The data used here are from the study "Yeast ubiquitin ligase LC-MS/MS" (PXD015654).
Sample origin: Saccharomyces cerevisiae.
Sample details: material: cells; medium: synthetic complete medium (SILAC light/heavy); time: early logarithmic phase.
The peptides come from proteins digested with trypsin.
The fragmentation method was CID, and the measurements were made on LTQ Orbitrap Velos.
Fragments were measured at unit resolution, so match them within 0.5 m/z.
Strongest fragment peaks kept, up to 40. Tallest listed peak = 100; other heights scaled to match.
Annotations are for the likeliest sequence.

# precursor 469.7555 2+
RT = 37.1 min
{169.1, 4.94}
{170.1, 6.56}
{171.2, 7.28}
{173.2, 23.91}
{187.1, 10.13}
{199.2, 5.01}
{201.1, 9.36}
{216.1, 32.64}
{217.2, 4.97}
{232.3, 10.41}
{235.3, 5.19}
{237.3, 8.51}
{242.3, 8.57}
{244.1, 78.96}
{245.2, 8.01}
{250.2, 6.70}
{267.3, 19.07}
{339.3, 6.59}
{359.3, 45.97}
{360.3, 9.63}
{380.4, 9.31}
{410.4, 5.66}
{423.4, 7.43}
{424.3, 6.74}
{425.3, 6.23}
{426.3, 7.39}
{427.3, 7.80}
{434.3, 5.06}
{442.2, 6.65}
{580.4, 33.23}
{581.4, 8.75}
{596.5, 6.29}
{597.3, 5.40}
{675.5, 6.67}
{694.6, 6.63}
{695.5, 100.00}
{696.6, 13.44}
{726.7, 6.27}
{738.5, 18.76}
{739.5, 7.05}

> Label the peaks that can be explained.
a2 at 216.1; b2 at 244.1; y2-NH3 at 250.2; y2 at 267.3; b3 at 359.3; b3 13C at 360.3; y3 at 380.4; y5 at 580.4; y5 13C at 581.4; y6 at 695.5; y6 13C at 696.6

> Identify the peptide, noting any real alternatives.
1. GWDLSINK[Label:13C(6)] 0.95

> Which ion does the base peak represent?
m/z 695.5, ion y6, the last 6 residues (DLSINK), charge 1+.